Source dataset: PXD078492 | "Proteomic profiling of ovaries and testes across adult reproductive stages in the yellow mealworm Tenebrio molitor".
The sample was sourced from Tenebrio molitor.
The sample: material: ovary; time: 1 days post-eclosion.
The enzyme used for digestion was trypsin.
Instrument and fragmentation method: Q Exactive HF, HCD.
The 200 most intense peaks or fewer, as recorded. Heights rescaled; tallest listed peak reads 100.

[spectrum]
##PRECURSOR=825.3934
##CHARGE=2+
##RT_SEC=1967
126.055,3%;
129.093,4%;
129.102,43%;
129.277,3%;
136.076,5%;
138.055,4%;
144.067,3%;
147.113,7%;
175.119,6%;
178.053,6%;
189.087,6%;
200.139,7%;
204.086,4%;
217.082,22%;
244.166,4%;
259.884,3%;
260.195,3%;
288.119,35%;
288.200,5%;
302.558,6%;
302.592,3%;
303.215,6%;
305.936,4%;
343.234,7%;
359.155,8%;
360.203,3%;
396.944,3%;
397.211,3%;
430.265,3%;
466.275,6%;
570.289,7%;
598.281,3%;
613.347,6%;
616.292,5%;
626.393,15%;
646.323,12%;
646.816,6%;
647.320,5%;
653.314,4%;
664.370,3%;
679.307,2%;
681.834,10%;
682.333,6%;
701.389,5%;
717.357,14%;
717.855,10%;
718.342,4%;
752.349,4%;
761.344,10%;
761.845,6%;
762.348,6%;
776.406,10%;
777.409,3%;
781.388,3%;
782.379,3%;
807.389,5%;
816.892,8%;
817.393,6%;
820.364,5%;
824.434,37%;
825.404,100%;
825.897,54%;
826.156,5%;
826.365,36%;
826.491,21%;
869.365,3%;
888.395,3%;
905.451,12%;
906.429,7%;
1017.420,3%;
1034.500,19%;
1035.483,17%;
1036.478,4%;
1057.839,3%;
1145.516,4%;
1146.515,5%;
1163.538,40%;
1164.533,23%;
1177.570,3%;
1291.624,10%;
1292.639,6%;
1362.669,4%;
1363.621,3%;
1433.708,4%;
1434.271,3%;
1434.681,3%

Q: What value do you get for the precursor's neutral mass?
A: 1648.772 Da = 2 × (m/z − 1.00728).

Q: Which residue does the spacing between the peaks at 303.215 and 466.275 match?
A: Spacing 163.060 -> tyrosine (Y), residue mass 163.063.

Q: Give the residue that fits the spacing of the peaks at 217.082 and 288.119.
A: Spacing 71.037 -> alanine (A), residue mass 71.037.

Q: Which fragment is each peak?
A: 147.113 -> y1 +K, 303.215 -> y2 +R, 466.275 -> y3 +Y, 613.347 -> y4 +F, 776.406 -> y5 +Y, 905.451 -> y6 +E, 1034.500 -> y7 +E, 1163.538 -> y8 +E, 1291.624 -> y9 +K, 646.323 -> y9(2+), 1362.669 -> y10 +A, 681.834 -> y10(2+), 1433.708 -> y11 +A, 717.357 -> y11(2+), 217.082 -> b2 +SE, 288.119 -> b3 +A, 359.155 -> b4 +A, 616.292 -> b6 +KE, 752.349 -> b12(2+), 129.102 -> y1-H2O, 1145.516 -> y8-H2O, 1146.515 -> y8-NH3, 598.281 -> b6-H2O, 189.087 -> a2, 816.892 -> parent-NH3(2+), 200.139 -> int(AK), 136.076 -> Y immonium, 682.333 -> y10(2+) M+1, 717.855 -> y11(2+) M+1, 777.409 -> y5 M+1, 817.393 -> parent-NH3(2+) M+1, 1164.533 -> y8 M+1

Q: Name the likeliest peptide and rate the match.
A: SEAAKEEEYFYRK
Confidence: very high, 99%
Alternative assignments: none close

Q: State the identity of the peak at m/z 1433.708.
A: Ion: y11. m/z: 1433.708. Corresponds to the last 11 residues (AAKEEEYFYRK), charge 1+.